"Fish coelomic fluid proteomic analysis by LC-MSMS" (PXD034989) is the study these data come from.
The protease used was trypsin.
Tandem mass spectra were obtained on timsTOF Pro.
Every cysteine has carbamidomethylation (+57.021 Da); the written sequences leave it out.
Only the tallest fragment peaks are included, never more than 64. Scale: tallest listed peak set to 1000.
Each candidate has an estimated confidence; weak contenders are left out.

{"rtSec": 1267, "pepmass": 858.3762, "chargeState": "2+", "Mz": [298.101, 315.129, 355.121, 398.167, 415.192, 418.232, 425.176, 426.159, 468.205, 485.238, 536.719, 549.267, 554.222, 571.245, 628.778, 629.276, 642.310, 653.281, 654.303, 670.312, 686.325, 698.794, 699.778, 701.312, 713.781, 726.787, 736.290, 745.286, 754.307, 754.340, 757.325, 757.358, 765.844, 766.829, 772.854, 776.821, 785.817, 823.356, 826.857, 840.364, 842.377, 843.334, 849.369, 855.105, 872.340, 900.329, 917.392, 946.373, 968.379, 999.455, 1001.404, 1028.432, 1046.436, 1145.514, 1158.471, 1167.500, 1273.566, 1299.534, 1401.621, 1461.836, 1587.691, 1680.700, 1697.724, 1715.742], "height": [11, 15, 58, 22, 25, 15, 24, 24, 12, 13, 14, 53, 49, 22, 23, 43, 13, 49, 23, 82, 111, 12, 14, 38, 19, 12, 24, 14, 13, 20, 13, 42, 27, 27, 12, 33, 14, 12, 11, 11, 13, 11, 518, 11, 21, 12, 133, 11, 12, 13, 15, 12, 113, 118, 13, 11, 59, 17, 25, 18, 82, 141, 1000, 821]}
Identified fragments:
y4: 418.232
y5: 549.267
y6: 686.325
y7: 757.358
y8: 917.392
y9: 1046.436
y10: 1145.514
y11: 1273.566
y13: 1401.621
y13++: 701.312
y14++: 765.844
y15: 1587.691
b3: 315.129
b6: 571.245
b7: 670.312
b11: 1167.500
y9-H2O: 1028.432
y11-NH3++: 628.778
y14-NH3++: 757.325
b3-NH3: 298.101
b4-NH3: 355.121
b5-H2O: 425.176
b5-NH3: 426.159
b6-NH3: 554.222
b7-NH3: 653.281
b14-H2O++: 726.787
b15-NH3++: 776.821
parent-H2O++: 849.369
parent: 1715.742
Possible peptides:
1) QGEGAQVECAHMDGVK	almost certain
Precursor mass error: -1.4 ppm
Explained intensity: 61%
Bonds covered: 11 of 15
Precursor neutral mass: 1714.738 Da
Order taken from the database: G4-A5, D13-K16